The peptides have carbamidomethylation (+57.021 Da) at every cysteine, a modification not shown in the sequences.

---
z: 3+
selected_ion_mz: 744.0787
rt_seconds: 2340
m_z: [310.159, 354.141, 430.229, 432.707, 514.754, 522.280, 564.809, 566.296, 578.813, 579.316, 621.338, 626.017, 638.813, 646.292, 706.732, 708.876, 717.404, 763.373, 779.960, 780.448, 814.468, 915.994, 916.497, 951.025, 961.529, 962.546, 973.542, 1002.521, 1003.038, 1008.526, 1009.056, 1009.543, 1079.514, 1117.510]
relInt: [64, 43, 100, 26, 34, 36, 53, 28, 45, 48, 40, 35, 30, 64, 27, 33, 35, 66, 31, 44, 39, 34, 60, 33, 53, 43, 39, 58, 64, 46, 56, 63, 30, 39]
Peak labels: y4 at 430.229, y8 at 814.468, y9 at 961.529, y19++ at 1002.521, b6 at 621.338, b11++ at 578.813, b13++ at 708.876, b11++ isotope at 579.316
Ranking:
  LLEGAHPLTSHLFASLLPEGK (highly likely)
Mods: none; Chemical formula: C103H164N26O29; Calculated monoisotopic mass: 2229.2158 Da; Matched intensity: 27%; Backbone bonds with an ion: 6 of 20; Species: Myxococcus xanthus; Measured neutral mass: 2229.214 Da; Residues the ladder does not order: E3-H6, P7-H11, A14-L17, P18-K21

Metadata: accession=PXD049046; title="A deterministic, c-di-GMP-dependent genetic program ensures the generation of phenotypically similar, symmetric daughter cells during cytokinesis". The material is from Myxococcus xanthus. The sample: material: cells; treatment: biotin 100 µM and cephalexin 35 µg/ml; time: 4 h; medium: 1% CTT liquid medium; extract: streptavidin enrichment of biotinylated proteins, on-bead tryptic digest. Proteins were proteolysed with trypsin. The mass spectrometer used was Orbitrap Exploris 480, with HCD as the fragmentation method.